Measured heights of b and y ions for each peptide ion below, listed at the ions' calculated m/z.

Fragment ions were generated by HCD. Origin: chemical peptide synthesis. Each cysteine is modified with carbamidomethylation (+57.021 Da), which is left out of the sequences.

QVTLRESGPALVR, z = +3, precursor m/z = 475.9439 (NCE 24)
175.119 7 y1
228.134 6 b2
274.187 4 y2
278.184 33 y5(2+)
306.695 9 y6(2+)
387.271 11 y3
458.309 18 y4
492.783 22 y9(2+)
549.325 19 y10(2+)
555.361 18 y5
599.849 100 y11(2+)
612.383 14 y6
649.383 9 y12(2+)
699.415 3 y7
871.463 2 b8

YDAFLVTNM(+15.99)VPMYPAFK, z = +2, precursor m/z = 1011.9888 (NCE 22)
147.113 4 y1
279.098 3 b2
294.181 8 y2
350.135 13 b3
365.218 3 y3
462.271 100 y4
497.203 12 b4
610.287 27 b5
625.334 14 y5
657.815 1 y11(2+)
707.349 3 y12(2+)
709.356 31 b6
756.375 3 y6
763.891 5 y13(2+)
810.403 8 b7
837.425 4 y14(2+)
853.428 98 y7
872.944 2 y15(2+)
924.446 5 b8
952.496 19 y8
1071.482 13 b9
1099.531 11 y9
1170.550 31 b10
1213.574 21 y10
1267.603 1 b11
1314.622 61 y11
1398.643 4 b12
1413.691 30 y12
1526.775 9 y13
1561.707 14 b13

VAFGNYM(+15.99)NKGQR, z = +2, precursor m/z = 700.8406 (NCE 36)
171.113 67 b2
175.119 61 y1
303.178 15 y2
318.181 3 b3
360.199 100 y3
375.203 5 b4
456.721 30 y7(2+)
488.294 35 y4
513.743 14 y8(2+)
542.254 41 y9(2+)
602.337 73 y5
615.788 38 y10(2+)
651.306 26 y11(2+)
749.372 36 y6
912.436 35 y7
1026.479 12 y8
1083.500 39 y9
1230.568 12 y10

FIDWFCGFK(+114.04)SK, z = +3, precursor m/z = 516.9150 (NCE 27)
147.113 4 y1
234.145 19 y2
261.160 24 b2
312.179 6 y4(2+)
340.690 5 y5(2+)
376.187 19 b3
420.705 17 y6(2+)
476.283 38 y3
494.239 17 y7(2+)
562.266 13 b4
587.279 10 y8(2+)
623.351 28 y4
644.793 36 y9(2+)
680.373 100 y5
701.335 8 y10(2+)
709.334 15 b5
840.403 55 y6
926.387 4 b7
987.472 33 y7
1288.578 1 y9

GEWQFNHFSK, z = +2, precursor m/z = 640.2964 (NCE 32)
147.113 40 y1
187.071 29 b2
234.145 42 y2
373.151 24 b3
381.213 37 y3
454.225 6 y7(2+)
501.209 8 b4
518.272 36 y4
547.264 44 y8(2+)
611.786 4 y9(2+)
632.315 41 y5
648.278 4 b5
779.383 100 y6
899.379 8 b7
907.442 50 y7
1046.448 7 b8
1093.521 30 y8
1133.480 5 b9

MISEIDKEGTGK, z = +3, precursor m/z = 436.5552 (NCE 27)
147.113 9 y1
204.134 3 y2
245.132 8 b2
305.182 1 y3
310.174 2 y6(2+)
362.203 6 y4
367.688 1 y7(2+)
424.230 15 y8(2+)
488.751 8 y9(2+)
491.246 7 y5
532.267 100 y10(2+)
588.809 41 y11(2+)
619.341 7 y6
734.368 18 y7
847.452 16 y8
976.495 4 y9
1063.527 4 y10

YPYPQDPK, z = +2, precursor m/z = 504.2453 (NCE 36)
147.113 17 y1
244.166 100 y2
261.123 27 b2
359.193 5 y3
422.714 2 y7(2+)
424.187 5 b3
487.251 3 y4
584.304 45 y5
747.367 14 y6
764.325 9 b6
844.420 6 y7

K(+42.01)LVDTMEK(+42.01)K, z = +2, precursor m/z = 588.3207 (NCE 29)
147.113 5 y1
284.197 44 b2
317.218 19 y2
383.265 17 b3
446.261 7 y3
498.292 5 b4
577.301 7 y4
599.340 1 b5
678.349 20 y5
793.376 45 y6
859.423 2 b7
892.444 100 y7
1005.529 19 y8